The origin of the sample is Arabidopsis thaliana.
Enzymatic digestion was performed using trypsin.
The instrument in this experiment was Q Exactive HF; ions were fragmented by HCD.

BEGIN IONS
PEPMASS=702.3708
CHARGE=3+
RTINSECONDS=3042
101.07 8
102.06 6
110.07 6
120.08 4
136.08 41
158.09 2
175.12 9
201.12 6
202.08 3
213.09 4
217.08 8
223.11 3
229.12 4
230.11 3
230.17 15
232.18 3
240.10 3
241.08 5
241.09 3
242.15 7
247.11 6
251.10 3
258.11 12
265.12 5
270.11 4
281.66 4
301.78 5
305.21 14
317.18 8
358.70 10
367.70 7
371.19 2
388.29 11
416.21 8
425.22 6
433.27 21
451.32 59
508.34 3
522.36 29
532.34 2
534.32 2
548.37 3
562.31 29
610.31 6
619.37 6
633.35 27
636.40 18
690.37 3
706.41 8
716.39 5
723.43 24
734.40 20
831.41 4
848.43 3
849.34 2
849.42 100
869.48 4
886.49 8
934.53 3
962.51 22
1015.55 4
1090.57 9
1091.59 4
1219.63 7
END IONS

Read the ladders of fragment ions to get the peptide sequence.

Taking the precursor at m/z 702.3708 with its charge of 3+, we get a neutral mass of 2104.091 Da.

In the y series, reading runs from the C-terminus and begins at water plus a proton (19.018):
y1 451.32: +432.30 = K(+304.21)
y2 522.36: +71.04 = A
y3 636.40: +114.04 = N
y4 723.43: +87.03 = S
y5 886.49: +163.06 = Y
Beyond the last y ion, up to the whole peptide (MH+): 1218.61 = a gap (residues unknown)

b series from the N-terminal end, starting value H+ (1.007):
b1 433.27: +432.26 = Q with the terminal +304.21
b2 562.31: +129.04 = E
b3 633.35: +71.04 = A
b4 734.40: +101.05 = T
b5 849.42: +115.02 = D
b6 962.51: +113.09 = L/I
b7 1090.57: +128.06 = Q

b 1090.57 plus y 886.49 differs from the neutral mass plus two protons by 129.05 = E

The peptide matched here is (+304.21)-QEATDLQEYSNAK(+304.21); its mass is calculated as 2104.093 Da. The masses do not tell L from I, so that choice is not read from the ladders.

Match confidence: near certain, 99%
Ion assignments: 849.42: b5, 451.32: y1, 136.08: imm. Y, 522.36: y2, 562.31: b2, 633.35: b3, 723.43: y4, 962.51: b6, 433.27: b1, 734.40: b4, 636.40: y3, 305.21: cleaved tag, 258.11: internal QE, 1090.57: b7, 217.08: internal TD, 101.07: imm. Q, 706.41: y4-NH3, 886.49: y5, 242.15: internal LQ, 102.06: imm. E, 201.12: internal DL-CO, 619.37: y3-NH3, 716.39: b4-H2O, 831.41: b5-H2O, 229.12: internal DL, 223.11: internal YS-CO, 240.10: internal QE-H2O, 202.08: internal SN, 251.10: internal YS, 230.11: internal QE-CO, 371.19: internal LQE, 534.32: a2